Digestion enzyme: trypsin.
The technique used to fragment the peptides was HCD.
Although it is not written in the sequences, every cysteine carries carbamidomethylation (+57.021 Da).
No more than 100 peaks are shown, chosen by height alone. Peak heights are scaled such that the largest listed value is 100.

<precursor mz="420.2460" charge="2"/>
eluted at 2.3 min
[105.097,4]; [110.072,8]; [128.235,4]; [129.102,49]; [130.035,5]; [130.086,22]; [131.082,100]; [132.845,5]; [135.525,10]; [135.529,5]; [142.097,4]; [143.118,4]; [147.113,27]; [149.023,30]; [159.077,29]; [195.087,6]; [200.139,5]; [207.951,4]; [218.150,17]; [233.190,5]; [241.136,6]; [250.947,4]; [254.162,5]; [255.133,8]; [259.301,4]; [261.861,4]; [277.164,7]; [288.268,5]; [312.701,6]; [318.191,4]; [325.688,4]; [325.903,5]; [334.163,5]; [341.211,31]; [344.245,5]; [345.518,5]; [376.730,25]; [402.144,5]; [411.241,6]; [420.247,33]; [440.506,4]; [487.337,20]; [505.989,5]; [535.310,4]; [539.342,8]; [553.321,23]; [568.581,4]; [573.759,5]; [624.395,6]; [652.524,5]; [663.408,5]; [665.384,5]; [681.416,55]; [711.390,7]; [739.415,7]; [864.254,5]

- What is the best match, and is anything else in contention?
  SAGHRLAK (99%)

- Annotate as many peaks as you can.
  * 147.113 = y1 +K
* 218.150 = y2 +A
* 487.337 = y4 +RL
* 624.395 = y5 +H
* 312.701 = y5(2+)
* 681.416 = y6 +G
* 341.211 = y6(2+)
* 376.730 = y7(2+) +A
* 159.077 = b2 +SA
* 255.133 = b5(2+) +GHR
* 129.102 = y1-18
* 130.086 = y1-17
* 200.139 = y2-18
* 131.082 = a2
* 411.241 = parent-18(2+)
* 420.247 = parent(2+)
* 195.087 = int GH
* 110.072 = immonium H

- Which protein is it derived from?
  Diacylglycerol kinase alpha (Dgka, O88673), residues 669 to 676.

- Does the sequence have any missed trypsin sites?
  The sequence shows 1: after R5.

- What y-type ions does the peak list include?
  y1, y2, y4, y5, y6 and y7.

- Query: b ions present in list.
  b2 and b5.